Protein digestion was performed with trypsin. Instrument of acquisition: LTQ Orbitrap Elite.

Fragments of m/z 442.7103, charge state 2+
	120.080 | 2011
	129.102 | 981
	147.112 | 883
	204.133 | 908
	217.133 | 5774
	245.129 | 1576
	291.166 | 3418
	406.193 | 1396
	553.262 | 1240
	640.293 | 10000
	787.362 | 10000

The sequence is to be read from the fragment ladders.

With a charge of 2+, the precursor at m/z 442.7103 amounts to 883.406 Da as a neutral molecule.

From a start of water plus a proton (19.018), the y ions read from the C-terminal end:
y1 147.112: +128.094 = K
y2 204.133: +57.021 = G
y3 291.166: +87.033 = S
y4 406.193: +115.027 = D
y5 553.262: +147.069 = F
y6 640.293: +87.031 = S
y7 787.362: +147.069 = F
Spacing between the final y ion and MH+: 97.05 = P

Sequence matched: PFSFDSGK (theoretical mass 883.408 Da).

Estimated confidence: secure
Peak identities:
147.112  y1
204.133  y2
291.166  y3
406.193  y4
553.262  y5
640.293  y6
787.362  y7
245.129  b2
129.102  y1-H2O
217.133  a2
120.080  imm(F)